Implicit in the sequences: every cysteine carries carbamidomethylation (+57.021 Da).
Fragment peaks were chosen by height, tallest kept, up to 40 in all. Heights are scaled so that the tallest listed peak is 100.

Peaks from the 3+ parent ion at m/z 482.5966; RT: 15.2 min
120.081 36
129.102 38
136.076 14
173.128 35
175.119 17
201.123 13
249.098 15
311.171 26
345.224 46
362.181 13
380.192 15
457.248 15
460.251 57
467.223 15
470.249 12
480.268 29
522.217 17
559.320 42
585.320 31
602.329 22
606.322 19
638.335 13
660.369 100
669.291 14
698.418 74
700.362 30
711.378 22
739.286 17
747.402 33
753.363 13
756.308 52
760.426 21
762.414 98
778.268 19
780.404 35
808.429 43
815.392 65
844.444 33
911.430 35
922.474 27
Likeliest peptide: YKPVNPSTVDLGR
Match confidence: secure, 99%
Modified residues: none
Monoisotopic mass: 1444.7674 Da
Precursor error: +0.4 ppm
Matched intensity: 31%
Cleavages seen: 7 of 12
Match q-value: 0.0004
From protein: Amine oxidase domain-containing protein (PPAR00522_LOCUS11308, A0A7S0UXR5)
Protein positions: 370-382
Measured neutral mass: 1444.768 Da
Fragment matches: 660.369 -> y_6 | 460.251 -> y_4 | 345.224 -> y_3 | 559.320 -> y_5 | 844.444 -> y_8 | 747.402 -> y_7 | 311.171 -> internal PVN | 602.329 -> b_5 | 175.119 -> y_1 | 136.076 -> imm(Y)

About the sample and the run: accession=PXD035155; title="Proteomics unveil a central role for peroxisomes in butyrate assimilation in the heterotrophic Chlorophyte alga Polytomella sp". The material is from Polytomella sp. SAG 198.80. Conditions of this sample: strain: SAG 198.80; material: cells; medium: HAP medium with acetate (1 gC/L); time: exponential growth phase. Enzyme: trypsin. Spectrometer: Q Exactive HF.